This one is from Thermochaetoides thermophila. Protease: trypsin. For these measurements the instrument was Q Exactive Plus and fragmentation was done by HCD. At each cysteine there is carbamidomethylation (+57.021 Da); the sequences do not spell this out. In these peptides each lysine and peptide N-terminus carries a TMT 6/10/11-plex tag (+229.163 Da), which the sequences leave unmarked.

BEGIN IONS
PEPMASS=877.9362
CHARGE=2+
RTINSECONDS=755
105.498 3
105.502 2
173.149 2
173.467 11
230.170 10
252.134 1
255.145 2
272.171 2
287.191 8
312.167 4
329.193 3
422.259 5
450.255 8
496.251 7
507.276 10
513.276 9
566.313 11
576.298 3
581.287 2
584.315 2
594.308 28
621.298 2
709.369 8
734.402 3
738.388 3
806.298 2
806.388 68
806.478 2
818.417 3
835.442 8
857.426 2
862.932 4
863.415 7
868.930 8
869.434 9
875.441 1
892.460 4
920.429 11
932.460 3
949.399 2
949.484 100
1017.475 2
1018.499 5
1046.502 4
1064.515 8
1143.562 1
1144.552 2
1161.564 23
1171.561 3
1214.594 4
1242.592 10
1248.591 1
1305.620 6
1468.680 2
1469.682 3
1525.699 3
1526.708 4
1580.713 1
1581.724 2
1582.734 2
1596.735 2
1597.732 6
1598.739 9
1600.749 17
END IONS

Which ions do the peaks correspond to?
230.17 whole tag
252.13 internal GPP
255.15 y2-NH3
272.17 y2
287.19 b1
312.17 y3-NH3
329.19 y3
422.26 a2
450.26 b2
496.25 y5-NH3
507.28 b3
513.28 y5
566.31 a4
576.30 b4-H2O
581.29 y13++
584.32 y6
594.31 b4
738.39 y8
806.39 b6
818.42 y9-NH3
835.44 y9
863.42 b7
868.93 precursor-H2O++
869.43 precursor-H2O++ 13C
875.44 y10-NH3
892.46 y10
920.43 b8
932.46 y11-NH3
949.48 y11
1017.48 b9
1046.50 y12-H2O
1064.52 y12
1143.56 y13-H2O
1161.56 y13
1171.56 b11
1214.59 a12
1242.59 b12
1248.59 y14
1305.62 y15
1468.68 y16
1469.68 y16 13C

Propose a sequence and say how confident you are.
#1 GYGSPN[Deamidated]GGPPGAPSGPR: very strong, 99%

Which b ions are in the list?
b1, b2, b3, b4, b6, b7, b8, b9, b11 and b12.

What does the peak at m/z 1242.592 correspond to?
Peak m/z 1242.592 -> b12: the first 12 residues (GYGSPNGGPPGA), charge 1+.

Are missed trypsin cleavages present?
Missed cleavages: none.